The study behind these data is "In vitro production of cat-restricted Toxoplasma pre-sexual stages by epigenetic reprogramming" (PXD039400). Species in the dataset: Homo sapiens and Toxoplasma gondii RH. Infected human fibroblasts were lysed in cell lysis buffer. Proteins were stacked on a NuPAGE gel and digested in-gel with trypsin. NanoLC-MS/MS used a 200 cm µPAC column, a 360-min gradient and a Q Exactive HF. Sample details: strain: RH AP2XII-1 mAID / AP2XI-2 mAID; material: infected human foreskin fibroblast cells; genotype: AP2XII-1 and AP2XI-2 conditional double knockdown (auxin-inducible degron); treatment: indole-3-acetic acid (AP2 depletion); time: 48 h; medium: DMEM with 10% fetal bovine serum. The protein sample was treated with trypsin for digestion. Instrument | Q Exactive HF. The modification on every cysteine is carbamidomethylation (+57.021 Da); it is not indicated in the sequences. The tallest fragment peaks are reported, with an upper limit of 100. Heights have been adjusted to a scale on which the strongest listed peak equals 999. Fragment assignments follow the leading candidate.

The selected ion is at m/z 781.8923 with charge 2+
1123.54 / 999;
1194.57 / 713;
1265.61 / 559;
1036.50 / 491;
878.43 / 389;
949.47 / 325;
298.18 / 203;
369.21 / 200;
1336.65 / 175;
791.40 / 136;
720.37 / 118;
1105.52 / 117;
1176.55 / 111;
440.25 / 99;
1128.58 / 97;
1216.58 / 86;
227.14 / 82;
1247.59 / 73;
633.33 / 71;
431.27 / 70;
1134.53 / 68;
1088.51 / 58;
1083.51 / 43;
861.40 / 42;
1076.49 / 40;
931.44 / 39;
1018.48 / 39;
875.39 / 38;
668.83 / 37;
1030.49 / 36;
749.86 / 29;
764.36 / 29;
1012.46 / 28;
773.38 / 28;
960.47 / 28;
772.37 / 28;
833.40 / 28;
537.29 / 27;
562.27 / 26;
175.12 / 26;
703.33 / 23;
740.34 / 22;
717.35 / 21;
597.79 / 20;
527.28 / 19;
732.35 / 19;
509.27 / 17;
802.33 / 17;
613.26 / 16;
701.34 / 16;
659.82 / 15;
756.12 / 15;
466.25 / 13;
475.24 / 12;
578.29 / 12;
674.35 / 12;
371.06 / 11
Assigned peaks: 175.12 -> y1, 431.27 -> y3, 720.37 -> y6, 791.40 -> y7, 878.43 -> y8, 949.47 -> y9, 475.24 -> y9++, 1036.50 -> y10, 1123.54 -> y11, 562.27 -> y11++, 1194.57 -> y12, 597.79 -> y12++, 1265.61 -> y13, 1336.65 -> y14, 668.83 -> y14++, 227.14 -> b2, 298.18 -> b3, 369.21 -> b4, 440.25 -> b5, 527.28 -> b6, 703.33 -> y6-NH3, 861.40 -> y8-NH3, 1105.52 -> y11-H2O, 1176.55 -> y12-H2O, 659.82 -> y14-H2O++, 509.27 -> b6-H2O, 773.38 -> precursor-NH3++
Possible sequences: {"(ac)-ALAAASSASASSDQKR": "99%"}
Formula: C62H107N21O26 | Precursor mass error: +0.3 ppm | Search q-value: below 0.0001 | Organism: Toxoplasma gondii | Neutral mass: 1561.770 Da | Order not fixed by the main ion series: A1-L2, S11-D13, Q14-K15